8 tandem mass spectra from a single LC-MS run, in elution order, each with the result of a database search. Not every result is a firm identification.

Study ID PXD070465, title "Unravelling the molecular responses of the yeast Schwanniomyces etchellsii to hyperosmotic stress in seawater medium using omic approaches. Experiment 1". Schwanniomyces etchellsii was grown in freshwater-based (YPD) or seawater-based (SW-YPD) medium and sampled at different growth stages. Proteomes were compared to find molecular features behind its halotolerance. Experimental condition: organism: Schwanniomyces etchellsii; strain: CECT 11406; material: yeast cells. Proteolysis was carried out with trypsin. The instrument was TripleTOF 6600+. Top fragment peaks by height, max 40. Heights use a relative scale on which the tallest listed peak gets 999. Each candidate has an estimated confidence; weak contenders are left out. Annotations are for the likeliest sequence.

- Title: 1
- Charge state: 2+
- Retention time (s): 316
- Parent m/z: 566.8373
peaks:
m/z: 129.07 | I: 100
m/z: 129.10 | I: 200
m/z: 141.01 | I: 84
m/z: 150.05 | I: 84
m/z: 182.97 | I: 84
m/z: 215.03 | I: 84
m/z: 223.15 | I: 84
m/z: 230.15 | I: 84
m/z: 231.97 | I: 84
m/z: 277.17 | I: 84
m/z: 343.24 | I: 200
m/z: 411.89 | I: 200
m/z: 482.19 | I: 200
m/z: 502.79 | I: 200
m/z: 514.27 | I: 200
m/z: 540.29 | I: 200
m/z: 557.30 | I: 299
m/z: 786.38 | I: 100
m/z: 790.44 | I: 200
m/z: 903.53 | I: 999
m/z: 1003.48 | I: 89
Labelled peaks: 790.44 (y7) | 903.53 (y8) | 230.15 (b2) | 343.24 (b3)
Ranking:
1. TKLSSAELRK: possible, 50%
Measured neutral mass: 1131.660 Da

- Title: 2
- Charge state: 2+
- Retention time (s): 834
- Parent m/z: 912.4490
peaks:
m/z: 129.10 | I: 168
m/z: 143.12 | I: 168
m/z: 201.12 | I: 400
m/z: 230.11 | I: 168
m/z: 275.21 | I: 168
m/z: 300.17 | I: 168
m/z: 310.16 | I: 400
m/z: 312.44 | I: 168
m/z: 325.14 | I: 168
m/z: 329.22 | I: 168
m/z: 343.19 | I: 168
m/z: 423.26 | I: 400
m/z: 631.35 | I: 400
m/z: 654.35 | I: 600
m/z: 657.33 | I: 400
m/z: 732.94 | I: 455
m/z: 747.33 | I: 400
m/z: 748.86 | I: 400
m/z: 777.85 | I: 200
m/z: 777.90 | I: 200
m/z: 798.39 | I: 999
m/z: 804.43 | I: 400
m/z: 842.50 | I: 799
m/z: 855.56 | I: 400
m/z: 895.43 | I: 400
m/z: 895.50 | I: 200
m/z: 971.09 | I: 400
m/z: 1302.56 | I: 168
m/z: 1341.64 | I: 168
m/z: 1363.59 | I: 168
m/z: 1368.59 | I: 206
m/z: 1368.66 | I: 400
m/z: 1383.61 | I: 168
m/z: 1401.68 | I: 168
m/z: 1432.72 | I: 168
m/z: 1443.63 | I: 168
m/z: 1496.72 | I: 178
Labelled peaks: 423.26 (y3) | 895.43 (y7) | 1368.59 (y11) | 1496.72 (y12) | 748.86 (y12 2+) | 798.39 (y13 2+) | 1302.56 (b11) | 654.35 (b6-NH3) | 1383.61 (b12-H2O) | 201.12 (a2) | 329.22 (VKT internal)
Ranking:
1. VEVKTNEEDEEVLYK: probable, 90%
Theoretical neutral mass: 1822.8836 Da; Error: -0.1 ppm; Backbone bonds with an ion: 6 of 14; Measured neutral mass: 1822.883 Da

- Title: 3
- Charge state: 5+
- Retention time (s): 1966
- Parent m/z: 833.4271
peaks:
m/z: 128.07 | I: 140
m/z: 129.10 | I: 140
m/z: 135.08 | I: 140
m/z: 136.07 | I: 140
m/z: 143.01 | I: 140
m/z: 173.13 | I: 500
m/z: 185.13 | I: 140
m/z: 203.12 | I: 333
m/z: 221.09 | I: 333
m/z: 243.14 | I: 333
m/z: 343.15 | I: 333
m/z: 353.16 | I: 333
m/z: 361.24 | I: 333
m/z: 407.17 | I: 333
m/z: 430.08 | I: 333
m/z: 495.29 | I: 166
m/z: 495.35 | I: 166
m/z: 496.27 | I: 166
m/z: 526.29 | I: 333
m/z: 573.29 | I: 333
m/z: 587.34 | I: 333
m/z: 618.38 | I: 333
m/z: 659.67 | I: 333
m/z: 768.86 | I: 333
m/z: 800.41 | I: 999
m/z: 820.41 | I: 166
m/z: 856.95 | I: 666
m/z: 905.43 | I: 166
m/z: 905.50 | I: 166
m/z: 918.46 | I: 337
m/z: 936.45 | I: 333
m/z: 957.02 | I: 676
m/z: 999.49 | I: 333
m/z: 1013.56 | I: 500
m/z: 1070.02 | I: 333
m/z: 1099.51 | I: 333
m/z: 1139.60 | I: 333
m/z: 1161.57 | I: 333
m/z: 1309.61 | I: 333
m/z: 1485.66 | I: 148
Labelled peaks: 361.24 (y3) | 800.41 (y13 2+) | 856.95 (y14 2+) | 957.02 (y16 2+) | 1013.56 (y17 2+) | 936.45 (b25 3+) | 136.07 (imm. Y)
Ranking:
1. VKFPSGFYHPNVYPSGTVC(+57.02)LSILNEEQDWRPAITLK: possible, 60%
Measured neutral mass: 4162.099 Da

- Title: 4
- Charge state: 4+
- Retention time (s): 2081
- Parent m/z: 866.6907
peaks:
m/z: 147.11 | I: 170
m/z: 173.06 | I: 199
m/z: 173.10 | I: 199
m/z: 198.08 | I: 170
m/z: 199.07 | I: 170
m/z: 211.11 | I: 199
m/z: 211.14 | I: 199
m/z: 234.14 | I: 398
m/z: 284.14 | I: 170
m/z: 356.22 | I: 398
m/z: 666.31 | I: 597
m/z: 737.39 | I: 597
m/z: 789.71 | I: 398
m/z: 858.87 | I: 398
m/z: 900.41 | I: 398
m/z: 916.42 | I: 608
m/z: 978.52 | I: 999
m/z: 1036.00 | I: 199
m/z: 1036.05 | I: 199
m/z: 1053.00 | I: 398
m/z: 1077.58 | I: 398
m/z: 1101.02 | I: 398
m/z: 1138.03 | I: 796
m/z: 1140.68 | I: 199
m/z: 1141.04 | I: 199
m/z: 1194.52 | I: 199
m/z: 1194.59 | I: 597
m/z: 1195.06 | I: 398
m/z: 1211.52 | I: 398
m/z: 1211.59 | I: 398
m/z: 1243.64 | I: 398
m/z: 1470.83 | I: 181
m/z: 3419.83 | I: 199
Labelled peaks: 147.11 (y1) | 234.14 (y2) | 737.39 (y7) | 978.52 (y9) | 1077.58 (y10) | 916.42 (b17 2+)
Ranking:
1. SDDPATKRDEGEFVQGVGGGTIGLVQLADFGLSK: possible, 60%
Measured neutral mass: 3462.734 Da

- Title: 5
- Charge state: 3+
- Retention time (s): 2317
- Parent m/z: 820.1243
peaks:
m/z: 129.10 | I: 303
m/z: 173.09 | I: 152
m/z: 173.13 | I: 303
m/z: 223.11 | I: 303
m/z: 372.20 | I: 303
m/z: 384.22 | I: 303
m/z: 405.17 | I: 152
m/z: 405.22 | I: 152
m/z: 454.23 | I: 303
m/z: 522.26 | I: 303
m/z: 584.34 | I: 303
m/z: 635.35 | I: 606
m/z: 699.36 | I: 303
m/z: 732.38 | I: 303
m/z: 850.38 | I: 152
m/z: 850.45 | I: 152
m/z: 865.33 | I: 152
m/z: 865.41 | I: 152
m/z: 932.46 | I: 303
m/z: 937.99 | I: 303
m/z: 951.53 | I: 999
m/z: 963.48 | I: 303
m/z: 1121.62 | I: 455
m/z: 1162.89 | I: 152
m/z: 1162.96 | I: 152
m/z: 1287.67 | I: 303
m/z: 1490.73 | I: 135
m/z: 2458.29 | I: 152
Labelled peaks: 951.53 (y8) | 1121.62 (y10) | 584.34 (b6) | 699.36 (b7) | 454.23 (b5-NH3) | 173.13 (a2) | 384.22 (LGNV internal)
Ranking:
1. SLGNVIDPIDVITGIPLQTLHDK: possible, 60%
Measured neutral mass: 2457.351 Da

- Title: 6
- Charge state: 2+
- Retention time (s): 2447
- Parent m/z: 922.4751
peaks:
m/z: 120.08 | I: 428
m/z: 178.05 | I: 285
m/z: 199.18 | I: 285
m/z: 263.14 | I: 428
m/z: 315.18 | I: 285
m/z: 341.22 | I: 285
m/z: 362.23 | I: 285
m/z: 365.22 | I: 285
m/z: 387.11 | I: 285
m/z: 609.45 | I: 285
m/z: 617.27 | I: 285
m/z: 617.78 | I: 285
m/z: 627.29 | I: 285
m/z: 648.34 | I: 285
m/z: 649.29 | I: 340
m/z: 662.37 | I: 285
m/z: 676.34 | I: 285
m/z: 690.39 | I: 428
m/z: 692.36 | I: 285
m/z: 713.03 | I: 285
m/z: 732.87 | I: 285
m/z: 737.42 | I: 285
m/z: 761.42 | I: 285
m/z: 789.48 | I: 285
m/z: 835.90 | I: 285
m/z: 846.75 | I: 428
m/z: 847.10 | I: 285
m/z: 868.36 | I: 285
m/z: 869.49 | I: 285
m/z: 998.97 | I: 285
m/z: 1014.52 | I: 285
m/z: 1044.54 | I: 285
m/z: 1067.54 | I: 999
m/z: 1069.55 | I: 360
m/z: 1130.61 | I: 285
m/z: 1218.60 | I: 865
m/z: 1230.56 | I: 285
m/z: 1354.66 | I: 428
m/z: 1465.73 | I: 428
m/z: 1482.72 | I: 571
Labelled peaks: 365.22 (y3) | 1069.55 (y9) | 1354.66 (y12) | 1482.72 (y13) | 263.14 (b2) | 1465.73 (y13-NH3) | 732.87 (y13-H2O 2+) | 120.08 (imm. F)
Ranking:
1. VYVQDGIYDELLAAFK: likely, 75%
Measured neutral mass: 1842.936 Da

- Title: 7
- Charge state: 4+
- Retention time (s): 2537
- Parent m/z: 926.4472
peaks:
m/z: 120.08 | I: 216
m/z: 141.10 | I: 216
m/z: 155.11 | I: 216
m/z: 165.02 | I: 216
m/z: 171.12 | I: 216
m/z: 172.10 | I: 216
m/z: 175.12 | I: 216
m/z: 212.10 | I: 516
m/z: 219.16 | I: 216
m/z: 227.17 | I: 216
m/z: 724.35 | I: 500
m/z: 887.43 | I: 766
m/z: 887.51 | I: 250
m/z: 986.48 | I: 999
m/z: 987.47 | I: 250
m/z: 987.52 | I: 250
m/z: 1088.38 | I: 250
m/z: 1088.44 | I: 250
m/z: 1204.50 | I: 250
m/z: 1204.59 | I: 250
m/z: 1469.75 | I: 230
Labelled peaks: 175.12 (y1) | 724.35 (y6) | 887.43 (y7) | 986.48 (y8) | 1204.59 (y10)
Ranking:
1. KDEGYWKWFAGNLASGGMAGATSLAFVYSLDYAR: possible, 60%
Measured neutral mass: 3701.760 Da

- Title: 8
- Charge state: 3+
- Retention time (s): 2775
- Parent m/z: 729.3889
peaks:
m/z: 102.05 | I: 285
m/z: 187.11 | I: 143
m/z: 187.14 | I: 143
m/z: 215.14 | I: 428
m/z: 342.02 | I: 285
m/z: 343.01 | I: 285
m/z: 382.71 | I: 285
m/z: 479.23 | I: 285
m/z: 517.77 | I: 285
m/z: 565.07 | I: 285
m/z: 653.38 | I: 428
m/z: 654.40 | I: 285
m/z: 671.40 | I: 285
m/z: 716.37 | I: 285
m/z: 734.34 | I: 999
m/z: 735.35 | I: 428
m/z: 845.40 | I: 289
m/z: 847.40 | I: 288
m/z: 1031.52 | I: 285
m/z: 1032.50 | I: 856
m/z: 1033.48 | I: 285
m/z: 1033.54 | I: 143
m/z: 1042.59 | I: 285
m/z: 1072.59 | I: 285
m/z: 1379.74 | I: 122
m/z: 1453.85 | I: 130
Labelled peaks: 734.34 (y7) | 1032.50 (y10) | 215.14 (b2) | 671.40 (b6) | 653.38 (b6-H2O)
Ranking:
1. ITLTEILQEIGQISNDEAAK: possible, 60%
Measured neutral mass: 2185.145 Da